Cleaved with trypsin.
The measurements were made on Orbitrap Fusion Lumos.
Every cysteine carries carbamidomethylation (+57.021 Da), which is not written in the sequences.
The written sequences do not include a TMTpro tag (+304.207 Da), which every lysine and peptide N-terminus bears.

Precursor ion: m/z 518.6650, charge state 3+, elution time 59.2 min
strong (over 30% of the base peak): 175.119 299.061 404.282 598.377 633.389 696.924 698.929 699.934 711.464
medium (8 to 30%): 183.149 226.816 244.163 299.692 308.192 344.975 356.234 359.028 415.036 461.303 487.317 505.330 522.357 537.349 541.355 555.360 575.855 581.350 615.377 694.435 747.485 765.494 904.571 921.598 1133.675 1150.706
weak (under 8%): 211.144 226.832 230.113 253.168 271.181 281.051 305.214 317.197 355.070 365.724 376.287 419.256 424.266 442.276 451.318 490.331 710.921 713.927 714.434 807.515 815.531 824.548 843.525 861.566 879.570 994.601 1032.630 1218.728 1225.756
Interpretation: VTQPIIGPLRR
Confidence in the match: 0.99
Modified residues: only the fixed ones; Elemental formula: C64[13C]7H125N19[15N]2O17; Calculated monoisotopic mass: 1552.9738 Da; Mass error: -0.4 ppm; Share of listed intensity explained: 60%; Precursor neutral mass: 1552.973 Da; Residues the ladder does not order: P8-R10
Fragment assignments:
y1	175.119
int. PI-CO	183.149
int. PI	211.144
int. TQ	230.113
y4++	271.181
y5++	299.692
whole tag	305.214
y6++	356.234
a1	376.287
b1	404.282
int. GPLR	424.266
y8++	461.303
b2-H2O	487.317
b2	505.330
y4	541.355
y10++	575.855
y5-NH3	581.350
y5	598.377
b3-H2O	615.377
b3	633.389
y6-NH3	694.435
y6	711.464
y7-NH3	807.515
a5	815.531
y7	824.548
b5	843.525
y8-NH3	904.571
y8	921.598
y9-NH3	1032.630
y10-NH3	1133.675
y10	1150.706